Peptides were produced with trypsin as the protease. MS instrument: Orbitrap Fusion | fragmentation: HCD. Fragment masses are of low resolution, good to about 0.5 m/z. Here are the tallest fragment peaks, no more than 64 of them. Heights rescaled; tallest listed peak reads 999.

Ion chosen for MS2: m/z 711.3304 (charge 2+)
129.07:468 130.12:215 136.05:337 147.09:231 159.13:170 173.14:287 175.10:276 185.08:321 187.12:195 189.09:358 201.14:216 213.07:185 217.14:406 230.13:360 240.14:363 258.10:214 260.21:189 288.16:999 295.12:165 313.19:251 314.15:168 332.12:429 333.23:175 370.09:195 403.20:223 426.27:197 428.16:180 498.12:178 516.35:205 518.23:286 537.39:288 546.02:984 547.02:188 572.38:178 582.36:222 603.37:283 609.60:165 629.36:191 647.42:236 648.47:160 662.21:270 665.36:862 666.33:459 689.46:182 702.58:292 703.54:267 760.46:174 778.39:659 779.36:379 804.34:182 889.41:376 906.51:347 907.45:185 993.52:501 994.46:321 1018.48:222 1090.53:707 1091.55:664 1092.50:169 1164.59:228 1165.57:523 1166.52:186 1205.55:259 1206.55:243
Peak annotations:
y1	175.10
y2	288.16
y3	403.20
y4	518.23
y5	665.36
y6	778.39
y7	906.51
y8	993.52
y9	1090.53
y9^2	546.02
y10	1205.55
y10^2	603.37
b2	217.14
b3	332.12
b5	516.35
y5-18	647.42
y6-18	760.46
b5-18	498.12
a2	189.09
precursor-18^2	702.58
y5+i	666.33
y6+i	779.36
y7+i	907.45
y8+i	994.46
y10+i	1206.55
Assignment: SEDPSQIFDDIR
Match probability: 99%
Formula: C60H92N16O24
Theoretical neutral mass: 1420.6470 Da
Explained intensity: 51%
Backbone bonds with an ion: 10 of 11
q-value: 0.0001
Neutral mass: 1420.646 Da
Residues the ladder does not order: S1-E2